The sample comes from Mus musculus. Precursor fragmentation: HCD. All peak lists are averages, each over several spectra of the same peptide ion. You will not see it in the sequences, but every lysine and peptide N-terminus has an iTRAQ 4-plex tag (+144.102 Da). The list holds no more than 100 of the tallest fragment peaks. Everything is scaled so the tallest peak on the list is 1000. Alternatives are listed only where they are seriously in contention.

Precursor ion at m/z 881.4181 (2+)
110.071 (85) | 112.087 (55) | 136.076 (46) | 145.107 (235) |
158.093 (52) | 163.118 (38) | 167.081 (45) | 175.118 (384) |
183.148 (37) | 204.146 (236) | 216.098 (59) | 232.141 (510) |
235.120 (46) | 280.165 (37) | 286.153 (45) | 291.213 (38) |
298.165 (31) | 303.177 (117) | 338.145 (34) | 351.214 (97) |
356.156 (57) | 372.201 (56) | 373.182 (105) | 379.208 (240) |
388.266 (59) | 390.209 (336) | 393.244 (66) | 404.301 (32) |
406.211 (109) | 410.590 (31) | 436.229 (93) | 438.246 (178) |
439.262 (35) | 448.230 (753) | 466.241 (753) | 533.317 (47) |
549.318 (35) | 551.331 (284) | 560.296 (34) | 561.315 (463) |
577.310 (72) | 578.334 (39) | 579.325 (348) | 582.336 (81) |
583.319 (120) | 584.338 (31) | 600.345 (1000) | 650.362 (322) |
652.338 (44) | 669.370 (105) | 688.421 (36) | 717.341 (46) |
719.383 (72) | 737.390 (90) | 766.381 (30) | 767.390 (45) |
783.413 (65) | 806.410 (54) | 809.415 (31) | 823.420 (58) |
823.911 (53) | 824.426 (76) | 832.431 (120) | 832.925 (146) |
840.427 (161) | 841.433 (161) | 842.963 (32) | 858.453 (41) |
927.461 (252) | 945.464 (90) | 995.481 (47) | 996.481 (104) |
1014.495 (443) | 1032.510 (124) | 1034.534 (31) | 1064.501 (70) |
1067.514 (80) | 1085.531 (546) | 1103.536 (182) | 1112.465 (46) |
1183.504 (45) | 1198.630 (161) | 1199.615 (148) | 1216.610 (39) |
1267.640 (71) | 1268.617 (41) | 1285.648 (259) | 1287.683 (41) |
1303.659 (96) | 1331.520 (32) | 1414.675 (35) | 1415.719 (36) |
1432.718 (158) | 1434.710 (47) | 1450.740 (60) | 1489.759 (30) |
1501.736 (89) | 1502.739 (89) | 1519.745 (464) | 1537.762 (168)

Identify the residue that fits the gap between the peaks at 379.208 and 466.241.
The observed gap, 87.033, agrees with the residue mass of serine (S), 87.032.

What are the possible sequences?
SFSLASSGNS(+79.97)PISQR, 99%

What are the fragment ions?
112.087	immonium R-NH3
145.107	tag ion
158.093	y1-NH3
175.118	y1
204.146	a1
216.098	internal SQ
232.141	b1
286.153	y2-NH3
303.177	y2
351.214	a2
372.201	y3-H2O
373.182	y3-NH3
379.208	b2
390.209	y3
438.246	a3
448.230	b3-H2O
466.241	b3
551.331	a4
561.315	b4-H2O
579.325	b4
582.336	y5-H2O
583.319	y5-NH3
600.345	y5
650.362	b5
669.370	y6-H3PO4
719.383	b6-H2O
737.390	b6
783.413	y7-H3PO4
806.410	b7-H2O
824.426	b7
832.431	prec-H3PO4++
832.925	prec-H3PO4++ M+1
840.427	y8-H3PO4
841.433	y8-H3PO4 M+1
927.461	y9-H3PO4
995.481	b9
1014.495	y10-H3PO4
1064.501	b10-H3PO4
1085.531	y11-H3PO4
1112.465	y10
1183.504	y11
1285.648	y13-H3PO4
1432.718	y14-H3PO4